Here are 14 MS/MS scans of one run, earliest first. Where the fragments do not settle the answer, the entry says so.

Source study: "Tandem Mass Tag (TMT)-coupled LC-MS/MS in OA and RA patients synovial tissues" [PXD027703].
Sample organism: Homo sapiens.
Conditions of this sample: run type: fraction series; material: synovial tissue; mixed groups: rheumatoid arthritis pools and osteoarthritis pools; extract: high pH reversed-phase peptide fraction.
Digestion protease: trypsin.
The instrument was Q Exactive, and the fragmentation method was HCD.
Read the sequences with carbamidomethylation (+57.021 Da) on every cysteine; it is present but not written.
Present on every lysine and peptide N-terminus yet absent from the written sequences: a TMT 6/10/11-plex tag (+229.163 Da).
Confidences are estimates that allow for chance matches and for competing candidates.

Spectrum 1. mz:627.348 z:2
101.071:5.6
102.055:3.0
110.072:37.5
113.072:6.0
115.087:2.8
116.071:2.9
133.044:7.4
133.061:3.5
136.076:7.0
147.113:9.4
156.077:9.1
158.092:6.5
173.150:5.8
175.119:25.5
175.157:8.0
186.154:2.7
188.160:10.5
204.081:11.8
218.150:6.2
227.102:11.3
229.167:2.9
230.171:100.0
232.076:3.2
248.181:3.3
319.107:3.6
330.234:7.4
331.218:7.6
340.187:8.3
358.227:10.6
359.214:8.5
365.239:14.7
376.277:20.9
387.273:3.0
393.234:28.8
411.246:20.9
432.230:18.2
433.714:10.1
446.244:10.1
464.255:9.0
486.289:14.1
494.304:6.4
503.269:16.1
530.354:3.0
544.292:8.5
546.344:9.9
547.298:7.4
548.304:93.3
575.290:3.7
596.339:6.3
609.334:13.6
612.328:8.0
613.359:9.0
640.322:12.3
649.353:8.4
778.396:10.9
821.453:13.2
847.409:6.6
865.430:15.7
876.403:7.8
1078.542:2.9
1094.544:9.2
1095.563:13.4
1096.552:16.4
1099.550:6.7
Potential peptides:
1. SDAHPELVR as its M+1 isotope, 95%
Monoisotopic mass: 1251.6774 Da; Order not shown by the fragments: S1-D2, P5-E6, L7-V8
Fragment ions: 102.055 = imm. E; 110.072 = imm. H; 158.092 = y(1)-NH3; 175.119 = y(1); 230.171 = intact tag; 387.273 = y(3); 432.230 = b(2); 433.714 = b(6)++; 503.269 = b(3); 596.339 = y(5)-NH3; 612.328 = a(4); 613.359 = y(5); 640.322 = b(4); 821.453 = y(7)

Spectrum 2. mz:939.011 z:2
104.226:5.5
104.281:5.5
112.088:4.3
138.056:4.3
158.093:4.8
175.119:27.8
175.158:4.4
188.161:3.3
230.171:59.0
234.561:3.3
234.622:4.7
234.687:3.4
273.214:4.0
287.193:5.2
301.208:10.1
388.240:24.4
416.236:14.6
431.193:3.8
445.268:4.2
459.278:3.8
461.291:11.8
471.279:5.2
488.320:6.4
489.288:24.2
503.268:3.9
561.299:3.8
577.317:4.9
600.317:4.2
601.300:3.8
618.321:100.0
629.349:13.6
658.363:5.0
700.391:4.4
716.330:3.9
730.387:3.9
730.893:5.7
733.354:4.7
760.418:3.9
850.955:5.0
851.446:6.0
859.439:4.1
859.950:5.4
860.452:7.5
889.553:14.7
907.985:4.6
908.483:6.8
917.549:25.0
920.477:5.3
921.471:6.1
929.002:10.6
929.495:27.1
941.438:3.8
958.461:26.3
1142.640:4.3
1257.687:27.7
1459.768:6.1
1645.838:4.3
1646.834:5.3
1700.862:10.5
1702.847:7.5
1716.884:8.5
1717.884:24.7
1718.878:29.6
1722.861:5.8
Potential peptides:
1. GESGKPGAN(deam)GLSGER as its M+2 isotope, 90%
Monoisotopic mass: 1873.9899 Da; Order not shown by the fragments: P6-A8, L11-E14
Fragment ions: 112.088 = imm. R-NH3; 158.093 = y(1)-NH3; 175.119 = y(1); 230.171 = intact tag; 287.193 = b(1); 388.240 = a(2); 416.236 = b(2); 431.193 = y(4)-NH3; 503.268 = b(3); 561.299 = y(5); 600.317 = y(6)-H2O; 601.300 = y(6)-NH3; 618.321 = y(6); 629.349 = b(9)++; 658.363 = y(11)++; 716.330 = y(7)-NH3; 730.387 = y(13)++; 730.893 = y(13)++ M+1; 733.354 = y(7); 850.955 = b(14)++; 889.553 = a(5); 917.549 = b(5); 929.002 = prec-H2O++; 929.495 = prec-NH3++; 941.438 = y(10)-NH3; 958.461 = y(10); 1257.687 = b(9); 1459.768 = y(13)

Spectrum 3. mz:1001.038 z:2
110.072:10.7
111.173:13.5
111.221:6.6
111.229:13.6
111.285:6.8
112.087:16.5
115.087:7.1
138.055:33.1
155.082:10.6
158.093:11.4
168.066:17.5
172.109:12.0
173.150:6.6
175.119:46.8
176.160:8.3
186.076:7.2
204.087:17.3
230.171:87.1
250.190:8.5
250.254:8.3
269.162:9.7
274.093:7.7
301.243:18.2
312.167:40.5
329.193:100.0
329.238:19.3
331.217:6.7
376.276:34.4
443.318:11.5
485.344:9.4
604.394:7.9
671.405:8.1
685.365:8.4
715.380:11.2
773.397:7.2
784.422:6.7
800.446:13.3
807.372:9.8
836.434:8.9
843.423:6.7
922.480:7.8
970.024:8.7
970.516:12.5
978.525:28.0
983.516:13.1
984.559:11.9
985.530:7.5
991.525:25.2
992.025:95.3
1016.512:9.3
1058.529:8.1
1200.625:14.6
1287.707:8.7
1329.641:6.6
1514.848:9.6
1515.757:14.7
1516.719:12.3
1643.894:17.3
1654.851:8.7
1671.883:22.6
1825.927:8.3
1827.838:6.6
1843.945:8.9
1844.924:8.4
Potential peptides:
1. VRGEESEVTVGGLEPGR as its M+1 isotope, 99%
Monoisotopic mass: 1999.0537 Da; Order not shown by the fragments: G3-E4, S6-E7, V8-T9, L13-E14, P15-G16
Fragment ions: 112.087 = imm. R-NH3; 155.082 = int(PG); 158.093 = y(1)-NH3; 175.119 = y(1); 230.171 = intact tag; 301.243 = a(1); 312.167 = y(3)-NH3; 329.193 = y(3); 329.238 = b(1); 485.344 = b(2); 671.405 = b(4); 685.365 = y(7); 715.380 = b(12)++; 784.422 = y(8); 800.446 = b(5); 836.434 = b(14)++; 984.559 = y(10); 991.525 = prec-H2O++; 992.025 = prec-NH3++; 1016.512 = b(7); 1200.625 = y(12); 1329.641 = y(13); 1515.757 = y(15); 1654.851 = b(14)-NH3; 1671.883 = b(14); 1825.927 = b(16)

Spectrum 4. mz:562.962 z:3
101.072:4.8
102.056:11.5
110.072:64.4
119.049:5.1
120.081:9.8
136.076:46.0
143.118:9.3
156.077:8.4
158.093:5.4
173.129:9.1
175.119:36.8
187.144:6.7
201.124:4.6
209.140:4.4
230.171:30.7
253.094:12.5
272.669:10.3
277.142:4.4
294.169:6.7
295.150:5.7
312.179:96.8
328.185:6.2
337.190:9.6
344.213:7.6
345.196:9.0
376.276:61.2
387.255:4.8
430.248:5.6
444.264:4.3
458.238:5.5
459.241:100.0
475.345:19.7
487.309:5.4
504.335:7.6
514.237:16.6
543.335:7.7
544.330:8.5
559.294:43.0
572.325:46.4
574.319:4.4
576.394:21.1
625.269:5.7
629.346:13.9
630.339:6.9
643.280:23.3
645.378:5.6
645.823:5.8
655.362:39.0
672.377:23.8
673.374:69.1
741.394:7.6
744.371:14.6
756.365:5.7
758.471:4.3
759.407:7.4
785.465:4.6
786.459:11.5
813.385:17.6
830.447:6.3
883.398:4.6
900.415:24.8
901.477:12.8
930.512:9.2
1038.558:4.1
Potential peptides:
1. NDITLSGLESDHR as its M+1 isotope, 99%
Monoisotopic mass: 1684.8583 Da; Order not shown by the fragments: S10-D11
Fragment ions: 102.056 = imm. E; 110.072 = imm. H; 158.093 = y(1)-NH3; 173.129 = int(LS-CO); 175.119 = y(1); 201.124 = int(LS); 230.171 = intact tag; 253.094 = int(DH); 294.169 = y(2)-H2O; 295.150 = y(2)-NH3; 312.179 = y(2); 344.213 = b(1); 459.241 = b(2); 514.237 = y(4); 544.330 = a(3); 572.325 = b(3); 625.269 = y(5)-H2O; 643.280 = y(5); 645.378 = a(4); 655.362 = b(4)-H2O; 673.374 = b(4); 756.365 = y(6); 786.459 = b(5); 813.385 = y(7); 883.398 = y(8)-NH3; 900.415 = y(8); 930.512 = b(7)

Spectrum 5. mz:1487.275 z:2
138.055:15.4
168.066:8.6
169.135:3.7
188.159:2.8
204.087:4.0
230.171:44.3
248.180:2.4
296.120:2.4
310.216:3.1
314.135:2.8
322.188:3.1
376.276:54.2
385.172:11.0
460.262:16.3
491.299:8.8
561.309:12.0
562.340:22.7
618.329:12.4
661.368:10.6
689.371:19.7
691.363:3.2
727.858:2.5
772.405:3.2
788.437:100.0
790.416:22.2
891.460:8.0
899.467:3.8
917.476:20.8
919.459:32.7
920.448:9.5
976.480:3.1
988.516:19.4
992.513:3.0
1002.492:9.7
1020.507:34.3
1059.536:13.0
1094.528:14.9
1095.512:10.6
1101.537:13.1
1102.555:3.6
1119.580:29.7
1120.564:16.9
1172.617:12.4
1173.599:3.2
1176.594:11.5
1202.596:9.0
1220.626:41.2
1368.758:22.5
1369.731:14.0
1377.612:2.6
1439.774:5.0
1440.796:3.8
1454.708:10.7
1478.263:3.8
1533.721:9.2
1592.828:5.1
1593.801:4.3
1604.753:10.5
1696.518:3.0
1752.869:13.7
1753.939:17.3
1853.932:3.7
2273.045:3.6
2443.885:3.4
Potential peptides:
1. TETGATETVTPSEAPVLAAEPEADK as its M+1 isotope, 99%
Monoisotopic mass: 2971.5279 Da; Order not shown by the fragments: T1-E2, P11-E13, P15-L17, P21-E22
Fragment ions: 230.171 = intact tag; 314.135 = int(PSE); 376.276 = y(1); 385.172 = int(PSEA); 460.262 = b(2); 491.299 = y(2); 561.309 = b(3); 562.340 = y(3); 618.329 = b(4); 661.368 = a(5); 689.371 = b(5); 772.405 = b(6)-H2O; 788.437 = y(5); 790.416 = b(6); 891.460 = a(7); 899.467 = y(6)-H2O; 917.476 = y(6); 919.459 = b(7); 988.516 = y(7); 992.513 = a(8); 1002.492 = b(8)-H2O; 1020.507 = b(8); 1059.536 = y(8); 1119.580 = b(9); 1202.596 = b(10)-H2O; 1220.626 = b(10); 1368.758 = y(11); 1439.774 = y(12); 1478.263 = prec-NH3++

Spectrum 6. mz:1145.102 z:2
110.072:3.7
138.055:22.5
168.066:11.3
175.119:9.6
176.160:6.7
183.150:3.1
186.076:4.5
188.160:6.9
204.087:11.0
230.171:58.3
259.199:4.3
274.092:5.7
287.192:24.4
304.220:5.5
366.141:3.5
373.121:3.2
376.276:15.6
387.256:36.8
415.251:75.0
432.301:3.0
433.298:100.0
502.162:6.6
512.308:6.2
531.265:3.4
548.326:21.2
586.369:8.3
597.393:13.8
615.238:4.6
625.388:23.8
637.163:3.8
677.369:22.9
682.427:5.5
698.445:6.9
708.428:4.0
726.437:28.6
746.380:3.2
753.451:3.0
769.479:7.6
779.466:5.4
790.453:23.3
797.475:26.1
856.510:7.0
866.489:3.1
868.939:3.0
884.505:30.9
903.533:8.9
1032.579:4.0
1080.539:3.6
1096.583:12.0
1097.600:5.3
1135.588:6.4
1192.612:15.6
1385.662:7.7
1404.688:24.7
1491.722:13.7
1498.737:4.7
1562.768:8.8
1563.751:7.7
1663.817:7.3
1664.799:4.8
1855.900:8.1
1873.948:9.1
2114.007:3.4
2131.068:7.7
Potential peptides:
1. GQPLTASPDCEIIEDGK as its M+1 isotope, 99%
Monoisotopic mass: 2287.1772 Da; Order not shown by the fragments: P8-D9
Fragment ions: 230.171 = intact tag; 259.199 = a(1); 287.192 = b(1); 373.121 = int(PDC); 376.276 = y(1); 387.256 = a(2); 415.251 = b(2); 433.298 = y(2); 502.162 = int(PDCE); 512.308 = b(3); 548.326 = y(3); 597.393 = a(4); 625.388 = b(4); 677.369 = y(4); 698.445 = a(5); 708.428 = b(5)-H2O; 726.437 = b(5); 769.479 = a(6); 779.466 = b(6)-H2O; 790.453 = y(5); 797.475 = b(6); 856.510 = a(7); 866.489 = b(7)-H2O; 884.505 = b(7); 903.533 = y(6); 1032.579 = y(7); 1096.583 = b(9); 1135.588 = prec-H2O++; 1192.612 = y(8); 1385.662 = b(11); 1404.688 = y(10); 1491.722 = y(11); 1498.737 = b(12); 1562.768 = y(12); 1663.817 = y(13); 1855.900 = b(15); 1873.948 = y(15)

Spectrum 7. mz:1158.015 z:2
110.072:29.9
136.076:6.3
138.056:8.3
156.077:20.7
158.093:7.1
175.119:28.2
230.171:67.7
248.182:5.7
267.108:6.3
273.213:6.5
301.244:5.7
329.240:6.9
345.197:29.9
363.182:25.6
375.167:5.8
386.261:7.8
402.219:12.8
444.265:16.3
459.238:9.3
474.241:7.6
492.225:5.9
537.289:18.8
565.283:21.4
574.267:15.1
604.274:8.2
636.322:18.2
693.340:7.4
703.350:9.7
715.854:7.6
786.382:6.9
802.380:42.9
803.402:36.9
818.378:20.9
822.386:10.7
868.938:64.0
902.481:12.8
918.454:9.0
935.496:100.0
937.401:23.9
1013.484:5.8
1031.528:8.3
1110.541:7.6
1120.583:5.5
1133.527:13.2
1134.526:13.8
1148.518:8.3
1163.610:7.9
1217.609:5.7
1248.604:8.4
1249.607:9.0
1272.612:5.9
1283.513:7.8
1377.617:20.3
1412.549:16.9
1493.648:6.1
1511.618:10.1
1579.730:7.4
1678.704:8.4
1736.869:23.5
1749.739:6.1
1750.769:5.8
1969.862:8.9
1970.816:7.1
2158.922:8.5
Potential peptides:
1. DGYAGEDCGEEVPTIEGMR as its M+1 isotope, 99%
Monoisotopic mass: 2313.0092 Da; Order not shown by the fragments: C8-E10, P13-I15, G17-M18
Fragment ions: 136.076 = imm. Y; 158.093 = y(1)-NH3; 175.119 = y(1); 230.171 = intact tag; 345.197 = b(1); 363.182 = y(3); 402.219 = b(2); 492.225 = y(4); 537.289 = a(3); 565.283 = b(3); 636.322 = b(4); 693.340 = b(5); 786.382 = y(7)-NH3; 803.402 = y(7); 822.386 = b(6); 902.481 = y(8); 1031.528 = y(9); 1148.518 = prec-H2O++; 1283.513 = b(10); 1377.617 = y(12); 1412.549 = b(11); 1511.618 = b(12); 1678.704 = y(15); 1749.739 = y(16)

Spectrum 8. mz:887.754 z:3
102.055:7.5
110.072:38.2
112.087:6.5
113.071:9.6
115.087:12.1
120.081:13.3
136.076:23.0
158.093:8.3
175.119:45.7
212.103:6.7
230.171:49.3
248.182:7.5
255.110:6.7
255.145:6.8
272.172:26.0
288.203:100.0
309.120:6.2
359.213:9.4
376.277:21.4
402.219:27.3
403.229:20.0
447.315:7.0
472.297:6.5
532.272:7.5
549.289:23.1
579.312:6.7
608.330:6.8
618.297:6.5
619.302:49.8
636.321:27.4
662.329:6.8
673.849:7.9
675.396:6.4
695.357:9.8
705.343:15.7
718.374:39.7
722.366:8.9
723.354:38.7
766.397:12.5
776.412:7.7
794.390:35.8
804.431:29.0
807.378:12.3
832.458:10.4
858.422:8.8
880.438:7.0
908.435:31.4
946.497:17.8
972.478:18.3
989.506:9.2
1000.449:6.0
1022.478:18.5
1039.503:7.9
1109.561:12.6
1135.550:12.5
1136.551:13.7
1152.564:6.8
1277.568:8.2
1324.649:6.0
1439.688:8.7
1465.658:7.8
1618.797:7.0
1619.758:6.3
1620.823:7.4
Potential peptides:
1. GDFSSANNRDNTYN(deam)RVSEDLR as its M+1 isotope, 90%
Monoisotopic mass: 2659.2425 Da; Order not shown by the fragments: G1-D2, R9-T12, N14-R15
Fragment ions: 102.055 = imm. E; 112.087 = imm. R-NH3; 120.081 = imm. F; 136.076 = imm. Y; 158.093 = y(1)-NH3; 175.119 = y(1); 230.171 = intact tag; 288.203 = y(2); 402.219 = b(2); 403.229 = y(3); 532.272 = y(4); 549.289 = b(3); 619.302 = y(5); 636.321 = b(4); 695.357 = a(5); 705.343 = b(5)-H2O; 718.374 = y(6); 723.354 = b(5); 766.397 = a(6); 794.390 = b(6); 880.438 = a(7); 908.435 = b(7); 972.478 = y(8)-NH3; 989.506 = y(8); 1022.478 = b(8); 1135.550 = y(9)-NH3; 1136.551 = y(9)-NH3 M+1; 1152.564 = y(9); 1465.658 = y(12)-NH3

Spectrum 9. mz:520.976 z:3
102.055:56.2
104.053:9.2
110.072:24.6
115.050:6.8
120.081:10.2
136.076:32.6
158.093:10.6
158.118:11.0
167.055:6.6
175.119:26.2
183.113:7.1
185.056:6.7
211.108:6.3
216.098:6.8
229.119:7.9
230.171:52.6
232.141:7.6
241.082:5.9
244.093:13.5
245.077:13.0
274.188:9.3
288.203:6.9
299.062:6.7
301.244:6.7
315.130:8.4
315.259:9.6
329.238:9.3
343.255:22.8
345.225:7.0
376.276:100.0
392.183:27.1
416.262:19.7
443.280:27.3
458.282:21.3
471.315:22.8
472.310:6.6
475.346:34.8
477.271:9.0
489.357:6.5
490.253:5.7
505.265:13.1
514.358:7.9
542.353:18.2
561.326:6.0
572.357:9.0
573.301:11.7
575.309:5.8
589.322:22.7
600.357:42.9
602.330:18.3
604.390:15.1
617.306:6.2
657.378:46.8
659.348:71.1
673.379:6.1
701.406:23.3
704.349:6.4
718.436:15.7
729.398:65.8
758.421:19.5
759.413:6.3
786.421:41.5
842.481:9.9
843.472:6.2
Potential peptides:
1. LQEEINEVK as its M+1 isotope, 99%
Monoisotopic mass: 1558.8972 Da; Order not shown by the fragments: none
Fragment ions: 102.055 = imm. E; 230.171 = intact tag; 315.259 = a(1); 343.255 = b(1); 376.276 = y(1); 416.262 = y(5)++; 471.315 = b(2); 475.346 = y(2); 572.357 = a(3); 600.357 = b(3); 604.390 = y(3); 701.406 = y(4)-NH3; 718.436 = y(4); 729.398 = b(4); 842.481 = b(5)

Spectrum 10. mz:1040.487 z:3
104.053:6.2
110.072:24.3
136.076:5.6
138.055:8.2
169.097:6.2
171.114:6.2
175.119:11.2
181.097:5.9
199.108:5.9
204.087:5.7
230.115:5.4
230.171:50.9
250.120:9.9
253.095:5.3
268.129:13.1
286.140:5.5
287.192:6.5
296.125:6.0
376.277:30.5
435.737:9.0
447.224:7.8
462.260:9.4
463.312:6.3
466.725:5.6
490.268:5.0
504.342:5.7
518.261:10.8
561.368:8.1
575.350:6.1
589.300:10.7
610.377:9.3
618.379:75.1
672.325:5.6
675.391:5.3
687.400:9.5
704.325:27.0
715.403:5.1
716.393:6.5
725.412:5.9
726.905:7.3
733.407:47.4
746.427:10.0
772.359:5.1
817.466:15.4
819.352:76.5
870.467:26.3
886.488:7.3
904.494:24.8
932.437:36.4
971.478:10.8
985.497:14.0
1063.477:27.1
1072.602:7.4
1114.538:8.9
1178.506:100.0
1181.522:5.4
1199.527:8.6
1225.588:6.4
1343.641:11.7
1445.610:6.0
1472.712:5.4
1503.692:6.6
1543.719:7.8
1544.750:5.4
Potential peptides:
1. GCAADDIMDPTSLAETQEDHN(deam)GGQK, 99%
Monoisotopic mass: 3118.4225 Da; Order not shown by the fragments: P10-L13, A14-E15, T16-Q17, G22-Q24
Fragment ions: 104.053 = imm. M; 110.072 = imm. H; 171.114 = int(PT-CO); 181.097 = int(PT-H2O); 199.108 = int(PT); 230.115 = int(TQ); 230.171 = intact tag; 253.095 = int(DH); 268.129 = int(PTS-H2O); 286.140 = int(PTS); 287.192 = b(1); 376.277 = y(1); 435.737 = y(6)++; 447.224 = b(2); 490.268 = a(3); 518.261 = b(3); 589.300 = b(4); 618.379 = y(4); 672.325 = y(10)++; 704.325 = b(5); 733.407 = y(5); 772.359 = y(12)++; 819.352 = b(6); 870.467 = y(6); 932.437 = b(7); 971.478 = y(16)++; 985.497 = y(7); 1063.477 = b(8); 1114.538 = y(8); 1178.506 = b(9); 1343.641 = y(10); 1543.719 = y(12)

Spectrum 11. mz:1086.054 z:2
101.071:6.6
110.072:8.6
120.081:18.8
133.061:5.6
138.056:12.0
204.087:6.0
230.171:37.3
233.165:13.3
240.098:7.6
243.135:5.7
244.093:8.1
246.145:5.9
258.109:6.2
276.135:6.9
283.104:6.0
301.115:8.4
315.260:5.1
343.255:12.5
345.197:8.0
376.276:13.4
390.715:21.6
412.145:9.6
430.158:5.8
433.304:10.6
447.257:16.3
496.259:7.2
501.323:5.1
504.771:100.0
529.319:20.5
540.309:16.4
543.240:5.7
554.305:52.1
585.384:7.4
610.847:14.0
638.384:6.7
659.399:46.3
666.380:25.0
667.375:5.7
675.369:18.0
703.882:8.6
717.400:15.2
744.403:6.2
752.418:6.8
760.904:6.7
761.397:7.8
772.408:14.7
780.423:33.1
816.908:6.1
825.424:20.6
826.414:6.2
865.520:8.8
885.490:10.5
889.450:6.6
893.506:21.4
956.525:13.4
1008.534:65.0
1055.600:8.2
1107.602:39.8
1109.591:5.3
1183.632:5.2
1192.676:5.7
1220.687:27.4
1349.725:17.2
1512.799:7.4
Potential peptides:
1. LDAENAIVHM(ox)GGQ(deam)WLGGR as its M+1 isotope, 30%
2. LDAENAIVHM(ox)GGQWLGGR as its M+2 isotope, 25%
3. something unlisted, 45%
Either deamidation, or the instrument picked a heavier isotope.
Fragment ions (best match): 110.072 = imm. H; 230.171 = intact tag; 315.260 = a(1); 343.255 = b(1); 501.323 = a(3); 529.319 = b(3); 772.408 = b(5); 825.424 = b(6)-H2O; 826.414 = b(6)-NH3; 956.525 = b(7); 1055.600 = b(8)

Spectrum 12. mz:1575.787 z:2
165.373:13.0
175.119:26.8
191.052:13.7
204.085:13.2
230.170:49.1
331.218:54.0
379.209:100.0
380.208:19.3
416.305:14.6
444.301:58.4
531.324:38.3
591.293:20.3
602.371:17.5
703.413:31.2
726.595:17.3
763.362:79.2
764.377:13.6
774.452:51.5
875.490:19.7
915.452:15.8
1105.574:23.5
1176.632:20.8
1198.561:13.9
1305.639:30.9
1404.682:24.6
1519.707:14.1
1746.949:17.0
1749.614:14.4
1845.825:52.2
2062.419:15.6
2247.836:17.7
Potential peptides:
1. TISATATTEAEPEVDNLLVSDATPDGFR as its M+1 isotope, 70%
2. TISATATTEAEPEVDN(deam)LLVSDATPDGFR, 20%
Either deamidation, or the instrument picked a heavier isotope.
Fragment ions (best match): 175.119 = y(1); 230.170 = intact tag; 331.218 = b(1); 379.209 = y(3); 416.305 = a(2); 444.301 = b(2); 531.324 = b(3); 591.293 = y(5); 602.371 = b(4); 703.413 = b(5); 763.362 = y(7); 774.452 = b(6); 875.490 = b(7); 1105.574 = b(9); 1176.632 = b(10)

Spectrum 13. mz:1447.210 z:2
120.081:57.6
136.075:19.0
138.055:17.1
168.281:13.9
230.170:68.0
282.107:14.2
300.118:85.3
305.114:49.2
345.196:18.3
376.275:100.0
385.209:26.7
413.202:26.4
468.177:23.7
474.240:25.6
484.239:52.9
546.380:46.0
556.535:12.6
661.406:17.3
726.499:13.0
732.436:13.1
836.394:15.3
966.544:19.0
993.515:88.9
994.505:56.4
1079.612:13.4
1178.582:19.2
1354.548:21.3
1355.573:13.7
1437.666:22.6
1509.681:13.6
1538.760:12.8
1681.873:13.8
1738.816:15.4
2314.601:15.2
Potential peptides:
1. DEFTNTCAADSEIELAYADVAK as its M+2 isotope, 90%
Monoisotopic mass: 2890.3948 Da; Order not shown by the fragments: F3-N5, T6-L15, A16-A18, V20-A21
Fragment ions: 120.081 = imm. F; 136.075 = imm. Y; 230.170 = intact tag; 345.196 = b(1); 376.275 = y(1); 474.240 = b(2); 546.380 = y(3); 661.406 = y(4); 836.394 = b(5); 966.544 = y(7)

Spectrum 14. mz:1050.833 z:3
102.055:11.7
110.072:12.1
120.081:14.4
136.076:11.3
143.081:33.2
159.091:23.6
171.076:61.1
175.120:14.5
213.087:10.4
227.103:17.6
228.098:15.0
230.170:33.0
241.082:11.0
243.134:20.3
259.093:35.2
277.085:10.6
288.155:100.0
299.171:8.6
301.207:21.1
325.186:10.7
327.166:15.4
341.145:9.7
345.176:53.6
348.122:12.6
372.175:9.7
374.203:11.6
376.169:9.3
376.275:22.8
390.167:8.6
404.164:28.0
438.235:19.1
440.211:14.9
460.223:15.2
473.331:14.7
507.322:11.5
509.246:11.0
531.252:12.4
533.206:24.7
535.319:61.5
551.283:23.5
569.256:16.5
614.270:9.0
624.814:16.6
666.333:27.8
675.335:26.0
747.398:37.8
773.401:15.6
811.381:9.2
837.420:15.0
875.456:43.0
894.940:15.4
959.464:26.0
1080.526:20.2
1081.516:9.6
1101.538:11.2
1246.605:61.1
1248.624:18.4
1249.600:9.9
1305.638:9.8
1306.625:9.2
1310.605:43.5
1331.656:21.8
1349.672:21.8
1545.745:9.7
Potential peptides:
1. APHPDQPEFTPVQDELEAM(ox)ELWGP(ox)GV, 70%
2. something unlisted, 30%
Fragment ions: 102.055 = imm. E; 110.072 = imm. H; 120.081 = imm. F; 143.081 = int(GP(ox)-CO); 159.091 = imm. W; 171.076 = int(GP(ox)); 213.087 = int(PD); 227.103 = int(PE); 228.098 = int(GP(ox)G); 230.170 = intact tag; 243.134 = int(EL); 277.085 = int(M(ox)E); 288.155 = y(3); 301.207 = b(1); 325.186 = int(PVQ); 327.166 = y(4)-H2O; 341.145 = int(PDQ); 345.176 = y(4); 348.122 = int(EAM(ox)); 372.175 = int(ELE); 374.203 = b(5)++; 390.167 = int(M(ox)EL); 438.235 = b(6)++; 440.211 = int(PVQD); 507.322 = a(3); 531.252 = y(5); 535.319 = b(3); 551.283 = b(8)++; 569.256 = int(PVQDE); 624.814 = b(9)++; 666.333 = b(10)-H2O++; 675.335 = b(10)++; 747.398 = b(5); 773.401 = b(12)++; 837.420 = b(13)++; 875.456 = b(6); 894.940 = b(14)++; 959.464 = b(15)++; 1080.526 = b(17)++; 1101.538 = b(8); 1248.624 = b(9); 1331.656 = b(10)-H2O; 1349.672 = b(10)